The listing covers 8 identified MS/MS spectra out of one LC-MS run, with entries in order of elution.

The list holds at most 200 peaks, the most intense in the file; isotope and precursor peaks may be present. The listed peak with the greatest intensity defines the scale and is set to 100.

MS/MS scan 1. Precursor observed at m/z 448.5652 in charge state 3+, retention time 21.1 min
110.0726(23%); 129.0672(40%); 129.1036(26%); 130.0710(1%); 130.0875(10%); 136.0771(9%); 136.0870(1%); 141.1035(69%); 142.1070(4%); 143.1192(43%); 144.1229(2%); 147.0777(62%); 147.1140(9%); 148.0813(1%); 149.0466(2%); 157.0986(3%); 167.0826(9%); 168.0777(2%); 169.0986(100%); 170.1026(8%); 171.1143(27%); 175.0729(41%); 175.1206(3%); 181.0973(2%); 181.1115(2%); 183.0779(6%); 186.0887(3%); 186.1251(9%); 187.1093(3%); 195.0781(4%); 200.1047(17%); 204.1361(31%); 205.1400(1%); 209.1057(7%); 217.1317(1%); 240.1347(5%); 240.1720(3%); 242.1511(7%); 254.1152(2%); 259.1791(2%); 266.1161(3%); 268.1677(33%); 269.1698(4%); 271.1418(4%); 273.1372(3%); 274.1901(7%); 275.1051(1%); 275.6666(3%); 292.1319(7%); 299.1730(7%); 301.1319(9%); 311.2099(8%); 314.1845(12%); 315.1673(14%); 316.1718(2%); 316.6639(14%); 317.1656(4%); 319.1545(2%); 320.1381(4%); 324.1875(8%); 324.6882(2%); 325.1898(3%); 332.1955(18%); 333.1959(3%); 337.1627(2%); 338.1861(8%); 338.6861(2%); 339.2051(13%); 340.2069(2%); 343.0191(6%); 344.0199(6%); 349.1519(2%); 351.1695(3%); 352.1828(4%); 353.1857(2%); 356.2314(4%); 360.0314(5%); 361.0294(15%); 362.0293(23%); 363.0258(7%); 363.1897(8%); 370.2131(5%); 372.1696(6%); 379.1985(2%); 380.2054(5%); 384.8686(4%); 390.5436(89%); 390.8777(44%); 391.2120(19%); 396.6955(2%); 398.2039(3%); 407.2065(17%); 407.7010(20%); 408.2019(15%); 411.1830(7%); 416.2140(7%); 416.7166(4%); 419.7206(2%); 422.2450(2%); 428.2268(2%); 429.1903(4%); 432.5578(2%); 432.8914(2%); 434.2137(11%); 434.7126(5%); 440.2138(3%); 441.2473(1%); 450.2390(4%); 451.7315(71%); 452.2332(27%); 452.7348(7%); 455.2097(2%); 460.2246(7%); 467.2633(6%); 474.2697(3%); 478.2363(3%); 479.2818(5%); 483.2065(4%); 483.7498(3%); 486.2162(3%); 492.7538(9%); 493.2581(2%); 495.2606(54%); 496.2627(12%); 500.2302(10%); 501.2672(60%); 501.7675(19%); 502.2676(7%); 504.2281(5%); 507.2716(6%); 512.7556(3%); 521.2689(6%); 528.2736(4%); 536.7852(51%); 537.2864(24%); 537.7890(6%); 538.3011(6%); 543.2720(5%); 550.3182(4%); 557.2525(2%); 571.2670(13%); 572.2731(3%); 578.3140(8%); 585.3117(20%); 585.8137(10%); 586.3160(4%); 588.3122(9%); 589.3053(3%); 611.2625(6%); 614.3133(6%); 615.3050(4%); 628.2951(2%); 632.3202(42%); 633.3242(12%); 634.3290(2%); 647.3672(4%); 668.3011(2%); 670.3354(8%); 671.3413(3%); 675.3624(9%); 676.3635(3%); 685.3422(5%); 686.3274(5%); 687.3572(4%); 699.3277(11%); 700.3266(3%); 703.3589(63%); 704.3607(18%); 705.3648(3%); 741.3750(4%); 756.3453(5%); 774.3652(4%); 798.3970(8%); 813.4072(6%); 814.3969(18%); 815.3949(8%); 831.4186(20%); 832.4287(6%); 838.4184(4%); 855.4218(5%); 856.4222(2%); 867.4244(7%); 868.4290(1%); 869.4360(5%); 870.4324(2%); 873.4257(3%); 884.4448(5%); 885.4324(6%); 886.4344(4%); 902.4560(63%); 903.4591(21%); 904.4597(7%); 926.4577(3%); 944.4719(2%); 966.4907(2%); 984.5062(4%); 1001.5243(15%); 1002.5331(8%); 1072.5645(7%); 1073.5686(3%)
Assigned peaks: imm. H at 110.0726 | y1-H2O at 129.1036 | y1-NH3 at 130.0875 | imm. Y at 136.0771 | internal PA-CO at 141.1035 | internal PA-CO 13C at 142.1070 | internal AV-CO at 143.1192 | internal AV-CO 13C at 144.1229 | a2 at 147.0777 | y1 at 147.1140 | a2 13C at 148.0813 | internal PA at 169.0986 | internal PA 13C at 170.1026 | internal AV at 171.1143 | b2 at 175.0729 | internal AH-CO at 181.1115 | internal QG at 186.0887 | y2-H2O at 186.1251 | y2-NH3 at 187.1093 | internal AQ at 200.1047 | y2 at 204.1361 | y2 13C at 205.1400 | internal AH at 209.1057 | internal AVA at 242.1511 | b3-H2O at 254.1152 | internal PAV at 268.1677 | internal PAV 13C at 269.1698 | internal AQA at 271.1418 | internal HY-CO at 273.1372 | internal YQ at 292.1319 | internal VAQ at 299.1730 | internal HY at 301.1319 | y3-H2O at 314.1845 | y3-NH3 at 315.1673 | y3-NH3 13C at 316.1718 | y5++ at 316.6639 | y5++ 13C at 317.1656 | y3 at 332.1955 | y3 13C at 333.1959 | internal QAH at 337.1627 | internal PAVA at 339.2051 | internal PAVA 13C at 340.2069 | internal YQG at 349.1519 | y6++ at 352.1828 | internal AVAQ at 370.2131 | internal AHY at 372.1696 | y11+++ at 390.5436 | y11+++ 13C at 390.8777 | y11+++ 13C2 at 391.2120 | y7-NH3++ at 407.7010 | internal AQAH at 408.2019 | y7++ at 416.2140 | y7++ 13C at 416.7166 | internal HYQ at 429.1903 | y8++ at 451.7315 | y8++ 13C at 452.2332 | y8++ 13C2 at 452.7348 | internal PAVAQ at 467.2633 | y4-NH3 at 478.2363 | internal HYQG at 486.2162 | y9-NH3++ at 492.7538 | y9-NH3++ 13C at 493.2581 | y4 at 495.2606 | y4 13C at 496.2627 | internal QAHY at 500.2302 | y9++ at 501.2672 | y9++ 13C at 501.7675 | y9++ 13C2 at 502.2676 | y10-NH3++ at 528.2736 | y10++ at 536.7852 | y10++ 13C at 537.2864 | y10++ 13C2 at 537.7890 | internal PAVAQA at 538.3011 | y11++ at 585.3117 | y11++ 13C at 585.8137 | y11++ 13C2 at 586.3160 | y5 at 632.3202 | y5 13C at 633.3242 | y5 13C2 at 634.3290 | y6-NH3 at 686.3274 | y6 at 703.3589 | y6 13C at 704.3607 | y6 13C2 at 705.3648 | y7-NH3 at 814.3969 | y7-NH3 13C at 815.3949 | y7 at 831.4186 | y7 13C at 832.4287 | y8-NH3 at 885.4324 | y8-NH3 13C at 886.4344 | y8 at 902.4560 | y8 13C at 903.4591 | y8 13C2 at 904.4597 | y9-NH3 at 984.5062 | y9 at 1001.5243 | y9 13C at 1002.5331 | y10 at 1072.5645 | y10 13C at 1073.5686
Best hit: SSPAVAQAHYQGK - 99%
Calculated mass: 1342.6630 Da
Bond coverage: 11 of 12
Residues whose order the peaks leave open: none

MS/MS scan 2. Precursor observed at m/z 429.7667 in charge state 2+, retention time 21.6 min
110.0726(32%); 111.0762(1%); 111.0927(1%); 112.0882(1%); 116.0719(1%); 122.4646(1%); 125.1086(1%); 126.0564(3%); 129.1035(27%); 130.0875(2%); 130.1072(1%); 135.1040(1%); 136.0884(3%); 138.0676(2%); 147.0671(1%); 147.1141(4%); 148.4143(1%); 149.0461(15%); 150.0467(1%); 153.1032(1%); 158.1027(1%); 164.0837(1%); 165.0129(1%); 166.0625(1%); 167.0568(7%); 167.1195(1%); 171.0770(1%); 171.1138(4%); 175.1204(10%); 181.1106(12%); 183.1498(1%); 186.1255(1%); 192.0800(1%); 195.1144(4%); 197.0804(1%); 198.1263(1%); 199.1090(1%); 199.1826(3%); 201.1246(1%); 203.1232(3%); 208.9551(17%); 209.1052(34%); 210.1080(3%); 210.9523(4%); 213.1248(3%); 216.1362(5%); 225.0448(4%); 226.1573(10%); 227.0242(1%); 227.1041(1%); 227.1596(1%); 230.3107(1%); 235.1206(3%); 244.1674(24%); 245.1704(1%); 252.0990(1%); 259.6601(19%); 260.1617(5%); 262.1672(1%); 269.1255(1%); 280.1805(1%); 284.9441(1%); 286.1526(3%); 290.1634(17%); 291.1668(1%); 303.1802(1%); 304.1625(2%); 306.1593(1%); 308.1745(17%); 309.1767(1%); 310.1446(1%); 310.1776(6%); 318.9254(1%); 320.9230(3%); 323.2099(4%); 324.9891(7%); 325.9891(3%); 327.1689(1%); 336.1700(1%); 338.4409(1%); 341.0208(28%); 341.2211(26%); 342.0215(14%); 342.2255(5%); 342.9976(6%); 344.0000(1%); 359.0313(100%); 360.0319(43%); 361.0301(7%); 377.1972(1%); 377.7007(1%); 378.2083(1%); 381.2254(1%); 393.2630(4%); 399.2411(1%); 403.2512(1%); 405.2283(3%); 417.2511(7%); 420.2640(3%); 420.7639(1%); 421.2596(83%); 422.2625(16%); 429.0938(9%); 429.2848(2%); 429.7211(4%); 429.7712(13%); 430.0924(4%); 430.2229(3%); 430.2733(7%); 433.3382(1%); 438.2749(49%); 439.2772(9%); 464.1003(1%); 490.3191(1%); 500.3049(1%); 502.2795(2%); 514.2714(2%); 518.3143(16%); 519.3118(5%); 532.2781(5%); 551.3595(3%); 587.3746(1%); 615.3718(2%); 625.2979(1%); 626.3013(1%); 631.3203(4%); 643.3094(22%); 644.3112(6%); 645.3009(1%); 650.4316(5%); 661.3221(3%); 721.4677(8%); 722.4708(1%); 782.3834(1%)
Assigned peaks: imm. H at 110.0726 | imm. H 13C at 111.0762 | y1-H2O at 129.1035 | y1-NH3 at 130.0875 | y1-H2O 13C at 130.1072 | y1 at 147.1141 | internal PP-CO at 167.1195 | internal AV at 171.1138 | a2 at 181.1106 | internal PP at 195.1144 | b2 at 209.1052 | b2 13C at 210.1080 | y2-H2O at 226.1573 | y2-H2O 13C at 227.1596 | y2 at 244.1674 | y2 13C at 245.1704 | b5++ at 259.6601 | b5++ 13C at 260.1617 | a3 at 280.1805 | b3-H2O at 290.1634 | b3-H2O 13C at 291.1668 | b3 at 308.1745 | b3 13C at 309.1767 | y3-H2O at 323.2099 | y3 at 341.2211 | y3 13C at 342.2255 | a4 at 393.2630 | b4-H2O at 403.2512 | y4-H2O at 420.2640 | b4 at 421.2596 | b4 13C at 422.2625 | y4 at 438.2749 | y4 13C at 439.2772 | a5 at 490.3191 | b5-H2O at 500.3049 | b5 at 518.3143 | y5 at 551.3595 | a6 at 587.3746 | b6 at 615.3718 | y6 at 650.4316 | y7 at 721.4677 | y7 13C at 722.4708
Best hit: HAVLPPPK - 99%
Calculated mass: 857.5123 Da
Bond coverage: 7 of 7
Residues whose order the peaks leave open: none

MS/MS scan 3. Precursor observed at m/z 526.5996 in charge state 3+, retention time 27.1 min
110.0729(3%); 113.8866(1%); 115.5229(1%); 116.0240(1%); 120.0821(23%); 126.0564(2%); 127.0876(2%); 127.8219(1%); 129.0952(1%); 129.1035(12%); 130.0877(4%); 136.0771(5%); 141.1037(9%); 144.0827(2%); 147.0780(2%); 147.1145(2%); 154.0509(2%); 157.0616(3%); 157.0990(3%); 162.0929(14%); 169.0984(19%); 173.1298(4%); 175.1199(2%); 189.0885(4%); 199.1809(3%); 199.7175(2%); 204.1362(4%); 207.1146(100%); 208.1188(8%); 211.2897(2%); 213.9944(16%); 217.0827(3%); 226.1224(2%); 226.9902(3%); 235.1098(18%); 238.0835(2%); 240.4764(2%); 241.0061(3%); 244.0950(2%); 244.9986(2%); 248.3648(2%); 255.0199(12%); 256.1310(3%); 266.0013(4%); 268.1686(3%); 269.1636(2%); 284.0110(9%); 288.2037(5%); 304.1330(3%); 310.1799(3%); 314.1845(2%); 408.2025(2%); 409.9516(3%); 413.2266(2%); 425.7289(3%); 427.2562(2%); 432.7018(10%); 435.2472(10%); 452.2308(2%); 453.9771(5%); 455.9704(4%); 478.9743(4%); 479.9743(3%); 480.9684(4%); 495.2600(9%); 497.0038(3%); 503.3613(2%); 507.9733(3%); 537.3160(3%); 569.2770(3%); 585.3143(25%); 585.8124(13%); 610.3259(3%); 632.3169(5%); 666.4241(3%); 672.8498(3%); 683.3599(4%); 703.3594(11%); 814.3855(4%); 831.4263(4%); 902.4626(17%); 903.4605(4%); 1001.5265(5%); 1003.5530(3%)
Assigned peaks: imm. H at 110.0729 | imm. F at 120.0821 | y1-H2O at 129.1035 | y1-NH3 at 130.0877 | imm. Y at 136.0771 | internal PA-CO at 141.1037 | y1 at 147.1145 | internal PA at 169.0984 | y2 at 204.1362 | a2 at 207.1146 | a2 13C at 208.1188 | b2 at 235.1098 | internal SPA at 256.1310 | internal PAV at 268.1686 | b3-H2O at 304.1330 | y3-H2O at 314.1845 | internal AQAH at 408.2025 | y4 at 495.2600 | y11++ at 585.3143 | y11++ 13C at 585.8124 | y5 at 632.3169 | y6 at 703.3594 | y7-NH3 at 814.3855 | y7 at 831.4263 | y8 at 902.4626 | y8 13C at 903.4605 | y9 at 1001.5265
Best hit: SFSSPAVAQAHYQGK - 99%
Calculated mass: 1576.7634 Da
Bond coverage: 10 of 14
Residues whose order the peaks leave open: S1-F2, P5-A6, Y12-Q13

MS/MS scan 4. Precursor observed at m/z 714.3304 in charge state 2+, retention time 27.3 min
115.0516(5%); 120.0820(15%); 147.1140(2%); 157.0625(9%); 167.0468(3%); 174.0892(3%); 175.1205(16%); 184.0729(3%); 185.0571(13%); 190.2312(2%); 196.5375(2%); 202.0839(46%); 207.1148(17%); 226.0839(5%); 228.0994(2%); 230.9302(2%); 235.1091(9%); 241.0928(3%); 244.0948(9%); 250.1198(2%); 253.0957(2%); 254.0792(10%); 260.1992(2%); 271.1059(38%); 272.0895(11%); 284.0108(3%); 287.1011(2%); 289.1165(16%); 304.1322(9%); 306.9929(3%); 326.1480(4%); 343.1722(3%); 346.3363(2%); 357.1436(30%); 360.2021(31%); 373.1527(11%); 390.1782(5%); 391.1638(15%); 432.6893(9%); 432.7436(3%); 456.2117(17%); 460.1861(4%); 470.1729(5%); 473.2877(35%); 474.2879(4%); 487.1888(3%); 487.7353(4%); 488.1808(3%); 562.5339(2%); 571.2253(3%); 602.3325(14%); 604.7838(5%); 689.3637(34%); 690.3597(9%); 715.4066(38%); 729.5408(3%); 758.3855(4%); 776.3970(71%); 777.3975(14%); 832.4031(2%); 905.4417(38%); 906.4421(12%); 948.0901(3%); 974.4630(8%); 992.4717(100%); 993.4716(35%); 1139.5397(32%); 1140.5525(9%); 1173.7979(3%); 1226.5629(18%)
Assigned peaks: imm. F at 120.0820 | a2 at 174.0892 | y1 at 175.1205 | b2-H2O at 184.0729 | b2-NH3 at 185.0571 | b2 at 202.0839 | internal SF-CO at 207.1148 | internal SF at 235.1091 | b3-H2O at 271.1059 | b3-NH3 at 272.0895 | b3 at 289.1165 | y3-NH3 at 343.1722 | y3 at 360.2021 | y4 at 473.2877 | y4 13C at 474.2879 | y9-H2O++ at 487.7353 | y5 at 602.3325 | y11-H2O++ at 604.7838 | y6 at 689.3637 | y7-H2O at 758.3855 | y7 at 776.3970 | y7 13C at 777.3975 | y8 at 905.4417 | y8 13C at 906.4421 | y9-H2O at 974.4630 | y9 at 992.4717 | y9 13C at 993.4716 | y10 at 1139.5397 | y10 13C at 1140.5525
Best hit: SNSFSESSELGQR - 99%
Calculated mass: 1426.6325 Da
Bond coverage: 10 of 12
Residues whose order the peaks leave open: S1-N2, G11-Q12

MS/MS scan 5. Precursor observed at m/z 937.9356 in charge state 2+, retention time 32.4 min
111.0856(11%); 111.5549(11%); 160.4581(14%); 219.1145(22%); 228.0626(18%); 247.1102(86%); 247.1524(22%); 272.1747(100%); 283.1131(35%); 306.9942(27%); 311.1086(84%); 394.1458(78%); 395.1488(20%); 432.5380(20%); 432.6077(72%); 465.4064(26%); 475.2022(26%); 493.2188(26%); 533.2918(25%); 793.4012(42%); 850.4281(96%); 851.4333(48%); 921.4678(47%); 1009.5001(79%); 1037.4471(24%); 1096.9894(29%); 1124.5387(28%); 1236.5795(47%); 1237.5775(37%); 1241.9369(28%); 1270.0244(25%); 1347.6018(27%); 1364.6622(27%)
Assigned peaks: b2-CH4SO at 247.1102 | y2 at 272.1747 | a2 at 283.1131 | b2 at 311.1086 | b3-H2O at 394.1458 | b3-H2O 13C at 395.1488 | b4-H2O at 493.2188 | y4 at 533.2918 | y6 at 793.4012 | y7 at 850.4281 | y7 13C at 851.4333 | y8 at 921.4678 | y11 at 1236.5795 | y11 13C at 1237.5775 | y12-NH3 at 1347.6018 | y12 at 1364.6622
Best hit: M(ox)YTVQNNSAGPYFNPR - 90%
Calculated mass: 1873.8417 Da
Bond coverage: 8 of 15
Residues whose order the peaks leave open: M1-Y2, T3-V4, N6-S8, P11-Y12, F13-N14, P15-R16

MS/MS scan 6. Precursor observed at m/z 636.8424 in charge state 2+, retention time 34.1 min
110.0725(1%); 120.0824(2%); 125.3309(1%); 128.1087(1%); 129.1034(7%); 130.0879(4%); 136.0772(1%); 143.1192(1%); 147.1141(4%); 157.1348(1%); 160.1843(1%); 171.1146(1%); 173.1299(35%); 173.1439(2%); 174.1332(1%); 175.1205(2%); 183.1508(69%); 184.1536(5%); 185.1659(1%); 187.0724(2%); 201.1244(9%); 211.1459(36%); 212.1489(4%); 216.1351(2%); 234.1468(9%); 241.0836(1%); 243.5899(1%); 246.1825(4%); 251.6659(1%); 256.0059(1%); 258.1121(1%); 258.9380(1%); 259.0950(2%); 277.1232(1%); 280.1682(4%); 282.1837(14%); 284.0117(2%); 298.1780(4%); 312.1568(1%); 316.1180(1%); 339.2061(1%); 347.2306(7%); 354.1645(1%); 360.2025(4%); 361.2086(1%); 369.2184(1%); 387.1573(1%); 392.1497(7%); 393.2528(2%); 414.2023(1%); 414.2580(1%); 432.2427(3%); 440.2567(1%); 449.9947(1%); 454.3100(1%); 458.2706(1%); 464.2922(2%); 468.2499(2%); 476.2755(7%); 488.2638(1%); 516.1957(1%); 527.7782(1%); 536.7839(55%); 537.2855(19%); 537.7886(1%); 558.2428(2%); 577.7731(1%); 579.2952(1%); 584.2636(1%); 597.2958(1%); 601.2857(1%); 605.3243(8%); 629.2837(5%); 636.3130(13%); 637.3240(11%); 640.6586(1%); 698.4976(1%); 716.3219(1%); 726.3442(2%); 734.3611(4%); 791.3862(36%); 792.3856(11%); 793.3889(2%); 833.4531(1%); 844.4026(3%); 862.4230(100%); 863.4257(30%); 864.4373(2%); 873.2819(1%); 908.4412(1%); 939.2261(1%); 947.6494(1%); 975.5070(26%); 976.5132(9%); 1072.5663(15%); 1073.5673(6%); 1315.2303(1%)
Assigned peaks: y1-H2O at 129.1034 | y1-NH3 at 130.0879 | y1 at 147.1141 | a2 at 173.1299 | a2 13C at 174.1332 | internal LP-CO at 183.1508 | internal LP-CO 13C at 184.1536 | internal GE at 187.0724 | b2 at 201.1244 | internal LP at 211.1459 | internal LP 13C at 212.1489 | y2-H2O at 216.1351 | y2 at 234.1468 | internal EE-H2O at 241.0836 | internal AGE at 258.1121 | internal EE at 259.0950 | b3-H2O at 280.1682 | internal PLA at 282.1837 | b3 at 298.1780 | internal GEE at 316.1180 | internal PLAG at 339.2061 | y3 at 347.2306 | internal AGEE at 387.1573 | b4-H2O at 393.2528 | y4-H2O at 458.2706 | b5-H2O at 464.2922 | internal PLAGE at 468.2499 | y4 at 476.2755 | y9++ at 488.2638 | y10-H2O++ at 527.7782 | y10++ at 536.7839 | y10++ 13C at 537.2855 | y10++ 13C2 at 537.7886 | internal PLAGEE at 597.2958 | y5 at 605.3243 | y6 at 734.3611 | y7 at 791.3862 | y7 13C at 792.3856 | y7 13C2 at 793.3889 | y8-H2O at 844.4026 | y8 at 862.4230 | y8 13C at 863.4257 | b9-H2O at 908.4412 | y9 at 975.5070 | y9 13C at 976.5132 | y10 at 1072.5663 | y10 13C at 1073.5673
Best hit: SLPLAGEEELSK - 99%
Calculated mass: 1271.6609 Da
Bond coverage: 10 of 11
Residues whose order the peaks leave open: S1-L2

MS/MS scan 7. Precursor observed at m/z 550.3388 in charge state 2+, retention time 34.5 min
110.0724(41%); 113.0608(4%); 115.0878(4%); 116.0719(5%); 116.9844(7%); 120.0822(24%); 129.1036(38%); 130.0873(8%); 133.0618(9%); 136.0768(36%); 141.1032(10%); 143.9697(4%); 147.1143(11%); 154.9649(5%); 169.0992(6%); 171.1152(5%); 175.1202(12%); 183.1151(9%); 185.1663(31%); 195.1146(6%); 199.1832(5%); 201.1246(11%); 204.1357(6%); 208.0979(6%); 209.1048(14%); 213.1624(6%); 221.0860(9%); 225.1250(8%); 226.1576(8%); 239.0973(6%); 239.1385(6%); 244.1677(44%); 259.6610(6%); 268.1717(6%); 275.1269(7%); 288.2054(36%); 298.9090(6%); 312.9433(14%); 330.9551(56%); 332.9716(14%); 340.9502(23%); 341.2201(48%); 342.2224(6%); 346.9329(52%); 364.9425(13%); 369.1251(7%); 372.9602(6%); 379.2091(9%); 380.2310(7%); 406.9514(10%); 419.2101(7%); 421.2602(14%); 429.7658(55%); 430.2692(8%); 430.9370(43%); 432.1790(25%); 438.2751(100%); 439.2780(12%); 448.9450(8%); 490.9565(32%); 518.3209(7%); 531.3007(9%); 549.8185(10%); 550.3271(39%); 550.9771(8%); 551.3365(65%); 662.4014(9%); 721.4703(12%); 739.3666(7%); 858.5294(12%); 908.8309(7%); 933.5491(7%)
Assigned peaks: imm. H at 110.0724 | y1-H2O at 129.1036 | y1-NH3 at 130.0873 | y1 at 147.1143 | b2-NH3 at 225.1250 | y2-H2O at 226.1576 | y2 at 244.1677 | y3 at 341.2201 | y3 13C at 342.2224 | b3 at 379.2091 | b7++ at 380.2310 | y8-NH3++ at 421.2602 | y8++ at 429.7658 | y8++ 13C at 430.2692 | y4 at 438.2751 | y4 13C at 439.2780 | b5-H2O at 531.3007 | b6 at 662.4014 | y7 at 721.4703 | y8 at 858.5294
Best hit: LQHAVLPPPK - 99%
Calculated mass: 1098.6550 Da
Bond coverage: 6 of 9
Residues whose order the peaks leave open: L1-Q2, A4-L6

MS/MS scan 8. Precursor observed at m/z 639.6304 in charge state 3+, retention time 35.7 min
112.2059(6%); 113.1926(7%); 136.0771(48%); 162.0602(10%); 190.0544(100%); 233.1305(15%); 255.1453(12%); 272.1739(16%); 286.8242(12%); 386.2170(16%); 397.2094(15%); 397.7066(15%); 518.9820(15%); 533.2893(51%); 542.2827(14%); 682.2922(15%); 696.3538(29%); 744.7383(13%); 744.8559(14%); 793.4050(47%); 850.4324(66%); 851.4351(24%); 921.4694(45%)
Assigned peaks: imm. Y at 136.0771 | a1 at 162.0602 | b1 at 190.0544 | y2-NH3 at 255.1453 | y2 at 272.1739 | y3 at 386.2170 | y6++ at 397.2094 | y4 at 533.2893 | y5 at 696.3538 | y6 at 793.4050 | y7 at 850.4324 | y7 13C at 851.4351 | y8 at 921.4694
Best hit: (ac)-M(ox)YTVQNNSAGPYFNPR - 99%
Calculated mass: 1915.8523 Da
Bond coverage: 8 of 15
Residues whose order the peaks leave open: Y2-S8, P15-R16

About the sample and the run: Sample organism: Homo sapiens. Method used for fragmentation: HCD.